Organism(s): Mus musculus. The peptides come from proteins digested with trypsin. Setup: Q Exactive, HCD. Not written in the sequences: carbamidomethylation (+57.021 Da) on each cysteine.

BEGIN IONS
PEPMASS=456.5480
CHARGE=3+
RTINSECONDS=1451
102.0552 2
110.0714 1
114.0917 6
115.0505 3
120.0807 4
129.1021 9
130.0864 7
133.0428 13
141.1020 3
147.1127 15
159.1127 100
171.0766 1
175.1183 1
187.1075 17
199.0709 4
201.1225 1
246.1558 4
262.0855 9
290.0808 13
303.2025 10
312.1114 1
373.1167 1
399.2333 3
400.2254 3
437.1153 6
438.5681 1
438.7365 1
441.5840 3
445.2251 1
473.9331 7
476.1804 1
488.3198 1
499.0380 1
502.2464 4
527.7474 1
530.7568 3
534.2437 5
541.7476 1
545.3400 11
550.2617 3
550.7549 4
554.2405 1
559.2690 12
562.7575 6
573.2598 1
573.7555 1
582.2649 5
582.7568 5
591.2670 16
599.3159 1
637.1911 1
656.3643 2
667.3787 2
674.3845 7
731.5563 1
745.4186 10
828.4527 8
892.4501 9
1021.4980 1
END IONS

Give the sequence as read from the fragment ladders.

Since the precursor at m/z 456.5480 has charge 3+, its neutral mass is 1366.622 Da.

With water plus a proton (19.018) as the starting point, the y ladder from the C-terminus reads:
y1 147.1127: +128.0949 = K
y 303.2025: +156.0898 = a gap, perhaps R, or G + V
y 545.3400: +242.1375 = a gap, perhaps E + L/I, or K + N
y 674.3845: +129.0445 = E
y 745.4186: +71.0341 = A
y 892.4501: +147.0315 = M(+15.99)
y 1021.4980: +129.0479 = E
Last y ion to whole peptide (MH+): 346.13 = a gap of unknown composition

b series, N-terminal end first, starting from the mass of a proton (1.007):
b2 187.1075: +186.1002 = a gap, perhaps S + V
b4 476.1804: +289.0729 = a gap, perhaps C(+57.02) + E

The complement of y 1021.4980 lies 160.03 from b 187.1075: C(+57.02)

What the steps support is (186.1002 Da)CEM[Oxidation]AE(242.1375 Da)(156.0898 Da)K; they leave the rest open.

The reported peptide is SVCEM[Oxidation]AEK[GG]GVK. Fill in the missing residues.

186.1002 Da is SV, whose residues add up to 186.100.
242.1375 Da is K[GG], whose residues add up to 242.138.
156.0898 Da is GV, whose residues add up to 156.090.
Its calculated mass is 1366.622 Da, and the precursor gives 1366.622.

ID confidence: 99%
Assignments: {"102.0552": "immonium E", "129.1021": "y1-H2O", "130.0864": "y1-NH3", "133.0428": "immonium C(cam)", "147.1127": "y1", "159.1127": "a2", "187.1075": "b2", "262.0855": "int. CE-CO", "290.0808": "int. CE", "303.2025": "y3", "399.2333": "int. K[GG]GV", "437.1153": "int. CEM[Oxidation]", "476.1804": "b4", "502.2464": "y8-H2O²⁺", "545.3400": "y4", "559.2690": "y9-CH4SO²⁺", "582.2649": "y9-H2O²⁺", "582.7568": "y9-NH3²⁺", "591.2670": "y9²⁺", "674.3845": "y5", "745.4186": "y6", "828.4527": "y7-CH4SO", "892.4501": "y7", "1021.4980": "y8"}